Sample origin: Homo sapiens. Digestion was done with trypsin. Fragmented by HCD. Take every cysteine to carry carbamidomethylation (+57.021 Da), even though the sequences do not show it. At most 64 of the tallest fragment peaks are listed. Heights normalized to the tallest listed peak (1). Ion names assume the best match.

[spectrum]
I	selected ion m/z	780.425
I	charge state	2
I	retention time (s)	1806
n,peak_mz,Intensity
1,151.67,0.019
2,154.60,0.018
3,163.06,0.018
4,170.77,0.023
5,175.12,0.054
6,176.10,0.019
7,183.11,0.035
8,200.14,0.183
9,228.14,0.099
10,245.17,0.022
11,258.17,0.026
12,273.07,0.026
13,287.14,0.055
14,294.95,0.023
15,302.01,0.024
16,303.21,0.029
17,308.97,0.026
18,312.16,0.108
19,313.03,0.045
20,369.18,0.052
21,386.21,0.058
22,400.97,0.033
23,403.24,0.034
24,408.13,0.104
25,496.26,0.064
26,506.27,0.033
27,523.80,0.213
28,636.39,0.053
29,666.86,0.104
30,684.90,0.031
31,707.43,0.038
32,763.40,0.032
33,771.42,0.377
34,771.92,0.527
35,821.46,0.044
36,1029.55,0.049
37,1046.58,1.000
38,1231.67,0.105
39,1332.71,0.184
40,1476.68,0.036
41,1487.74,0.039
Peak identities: y1 +R (175.12); y2 +K (303.21); y5 +SFV (636.39); y6 +A (707.43); y7 +N (821.46); y9 +PQ (1046.58); y9^2+ (523.80); y11 +GQ (1231.67); y12 +T (1332.71); y12^2+ (666.86); b2 +QV (228.14); b4 +TG (386.21); y9-17 (1029.55); b3-17 (312.16); b4-17 (369.18); b5-18 (496.26); a2 (200.14); precursor-18^2+ (771.42); precursor-17^2+ (771.92); int(TGQ) (287.14)
What it could be:
1) QVTGQPQNASFVKR | confident, 99%
Formula: C67H110N22O21
Intensity explained: 84%
Backbone bonds with an ion: 9 of 13
From protein: Torsin-1A-interacting protein 1 (TOR1AIP1, Q5JTV8)
Taxon: Homo sapiens
Neutral mass: 1558.835 Da
Residues the ladder does not order: Q1-V2, P6-Q7, S10-V12